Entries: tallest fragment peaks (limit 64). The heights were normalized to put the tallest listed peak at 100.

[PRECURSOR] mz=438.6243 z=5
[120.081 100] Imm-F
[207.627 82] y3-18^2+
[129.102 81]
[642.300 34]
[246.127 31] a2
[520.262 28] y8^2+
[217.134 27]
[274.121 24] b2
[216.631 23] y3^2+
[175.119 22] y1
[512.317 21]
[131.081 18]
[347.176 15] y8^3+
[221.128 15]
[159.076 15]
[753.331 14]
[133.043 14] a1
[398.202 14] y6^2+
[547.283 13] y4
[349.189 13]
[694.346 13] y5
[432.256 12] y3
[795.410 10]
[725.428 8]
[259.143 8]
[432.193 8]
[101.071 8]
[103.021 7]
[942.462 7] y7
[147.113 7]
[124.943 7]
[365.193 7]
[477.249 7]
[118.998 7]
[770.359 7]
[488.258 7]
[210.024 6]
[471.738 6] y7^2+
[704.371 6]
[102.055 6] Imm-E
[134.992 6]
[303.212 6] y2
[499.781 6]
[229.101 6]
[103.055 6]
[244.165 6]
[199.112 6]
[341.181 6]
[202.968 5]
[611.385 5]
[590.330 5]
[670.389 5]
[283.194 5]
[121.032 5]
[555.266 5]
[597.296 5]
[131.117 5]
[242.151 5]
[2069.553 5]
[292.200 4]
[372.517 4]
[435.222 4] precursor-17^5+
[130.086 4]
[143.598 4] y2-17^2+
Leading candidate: C[+57.0215]IKPNDFKFPFTFDEKR
P(correct): 99%
Modified residues: carbamidomethylation on C1 | Calculated monoisotopic mass: 2188.0775 Da | Error: +3.5 ppm | Intensity explained: 48% | From protein: Unconventional myosin-Va (MYO5A, Q9Y4I1) | Location: 660-676 | Organism: Homo sapiens | Observed mass: 2188.085 Da | Residues the ladder does not order: C1-I2, K3-F9

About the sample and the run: Organism(s): Homo sapiens. Recorded for this sample: strain: HUVEC; material: endothelial cell lysate immunoprecipitate; genotype: p130Cas 15F mutant overexpression; treatment: VEGF; time: 30 min; extract: p130Cas IP; method: nanoLC-MS/MS Q Exactive, label-free DDA. Cleaved with trypsin. The data were collected using HCD fragmentation.